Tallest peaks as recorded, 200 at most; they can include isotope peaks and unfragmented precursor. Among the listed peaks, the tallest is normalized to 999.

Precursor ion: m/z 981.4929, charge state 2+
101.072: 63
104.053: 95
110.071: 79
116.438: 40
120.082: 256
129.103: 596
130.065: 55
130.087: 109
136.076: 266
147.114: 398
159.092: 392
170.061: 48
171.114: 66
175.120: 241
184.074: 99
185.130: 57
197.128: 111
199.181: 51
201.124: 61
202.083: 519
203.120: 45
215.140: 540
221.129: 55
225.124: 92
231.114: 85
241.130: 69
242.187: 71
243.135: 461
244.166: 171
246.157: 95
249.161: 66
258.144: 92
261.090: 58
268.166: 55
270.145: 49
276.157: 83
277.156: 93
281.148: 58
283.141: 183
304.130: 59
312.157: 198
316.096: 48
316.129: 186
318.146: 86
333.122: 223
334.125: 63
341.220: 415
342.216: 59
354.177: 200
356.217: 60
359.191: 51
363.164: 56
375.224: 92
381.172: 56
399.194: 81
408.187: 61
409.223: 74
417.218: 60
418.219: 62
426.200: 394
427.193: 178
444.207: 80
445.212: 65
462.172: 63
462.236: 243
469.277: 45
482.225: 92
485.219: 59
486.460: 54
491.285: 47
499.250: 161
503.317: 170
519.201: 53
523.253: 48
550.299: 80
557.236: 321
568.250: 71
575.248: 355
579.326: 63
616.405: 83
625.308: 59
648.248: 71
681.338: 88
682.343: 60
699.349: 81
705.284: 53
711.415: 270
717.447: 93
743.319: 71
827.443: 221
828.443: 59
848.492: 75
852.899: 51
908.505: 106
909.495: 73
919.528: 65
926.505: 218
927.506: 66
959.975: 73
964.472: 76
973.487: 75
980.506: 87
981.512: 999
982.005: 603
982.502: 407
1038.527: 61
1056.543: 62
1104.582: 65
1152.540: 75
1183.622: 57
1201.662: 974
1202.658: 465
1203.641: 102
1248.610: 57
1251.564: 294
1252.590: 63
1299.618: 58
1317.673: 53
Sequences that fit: {"EISNMWPGQAMTLKVEK": 0.99}
Calculated mass: 1960.9751 Da
Precursor mass error: -1.9 ppm
Labelled peaks:
147.114: y(1) +K
276.157: y(2) +E
375.224: y(3) +V
503.317: y(4) +K
616.405: y(5) +L
717.447: y(6) +T
848.492: y(7) +M
919.528: y(8) +A
1201.662: y(11) +PGQ
243.135: b(2) +EI
444.207: b(4) +SN
575.248: b(5) +M
129.103: y(1)-H2O
130.087: y(1)-NH3
258.144: y(2)-H2O
225.124: b(2)-H2O
312.157: b(3)-H2O
426.200: b(4)-H2O
557.236: b(5)-H2O
743.319: b(6)-H2O
215.140: a(2)
283.141: internal-PGQ
304.130: internal-AMT
333.122: internal-SNM
354.177: internal-PGQA
417.218: internal-AMTL
485.219: internal-PGQAM
519.201: internal-SNMW
101.072: Q immonium
104.053: M immonium
159.092: W immonium
334.125: internal-SNM M+1
1202.658: y(11) M+1

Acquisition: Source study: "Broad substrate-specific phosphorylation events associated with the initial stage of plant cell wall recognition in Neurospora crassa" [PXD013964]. Sampled organism(s): Neurospora crassa. Conditions of this sample: strain: FGSC 2489; genotype: wild type; medium: Vogel's salts, pre-grown on 2% sucrose; treatment: D-xylose; dose: 2 mM; time: 2 minute. Enzyme used for proteolysis: trypsin. The mass spectrometer was Q Exactive.